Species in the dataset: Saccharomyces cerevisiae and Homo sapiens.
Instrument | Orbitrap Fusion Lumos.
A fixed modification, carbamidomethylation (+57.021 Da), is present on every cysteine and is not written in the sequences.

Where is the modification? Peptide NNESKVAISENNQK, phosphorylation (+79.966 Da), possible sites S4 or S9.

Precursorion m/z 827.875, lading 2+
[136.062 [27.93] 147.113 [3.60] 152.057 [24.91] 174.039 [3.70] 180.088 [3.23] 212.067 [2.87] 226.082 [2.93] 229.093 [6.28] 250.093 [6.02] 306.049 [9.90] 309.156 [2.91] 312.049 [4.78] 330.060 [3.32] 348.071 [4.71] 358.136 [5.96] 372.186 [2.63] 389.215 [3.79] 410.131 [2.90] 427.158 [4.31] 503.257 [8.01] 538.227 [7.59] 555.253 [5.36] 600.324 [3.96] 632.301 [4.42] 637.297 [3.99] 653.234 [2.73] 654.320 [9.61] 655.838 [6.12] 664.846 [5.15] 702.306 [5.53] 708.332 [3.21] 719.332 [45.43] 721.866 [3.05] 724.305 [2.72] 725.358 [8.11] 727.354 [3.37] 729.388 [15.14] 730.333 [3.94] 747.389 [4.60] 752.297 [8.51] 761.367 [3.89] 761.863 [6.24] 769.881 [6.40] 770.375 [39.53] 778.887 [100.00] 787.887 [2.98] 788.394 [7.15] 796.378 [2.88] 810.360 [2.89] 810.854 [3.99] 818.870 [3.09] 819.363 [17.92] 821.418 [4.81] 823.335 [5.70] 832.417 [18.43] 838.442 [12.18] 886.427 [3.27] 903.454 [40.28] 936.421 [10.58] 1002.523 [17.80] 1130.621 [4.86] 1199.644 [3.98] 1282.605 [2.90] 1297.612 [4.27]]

The ions y6 at 719.332, y7 at 832.417 and y8 at 903.454 fit S4 and not S9. Site = S4; peptide = NNES(ph)KVAISENNQK.

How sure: 0.99
Matched peaks: precursor-H3PO4++ at 778.887, y6 at 719.332, y8 at 903.454, y7 at 832.417, precursor-NH3++ at 819.363, y9 at 1002.523, b8-H3PO4 at 838.442, b8 at 936.421, b6-H3PO4 at 654.320, b6 at 752.297, b7-H3PO4 at 725.358, y4 at 503.257, b2 at 229.093, b3 at 358.136, b7 at 823.335, y6-NH3 at 702.306, b5-H3PO4 at 555.253, y12-H3PO4++ at 664.846, y10 at 1130.621, y5 at 632.301, b4-H3PO4 at 427.158, y11 at 1297.612, y11-H3PO4 at 1199.644, y11-H3PO4++ at 600.324, y3 at 389.215, y1 at 147.113, y8-NH3 at 886.427, precursor-H2O++ at 818.870, y13-H3PO4++ at 721.866, b12-H3PO4 at 1282.605, b2-NH3 at 212.067, b5 at 653.234, a6 at 724.305, y3-NH3 at 372.186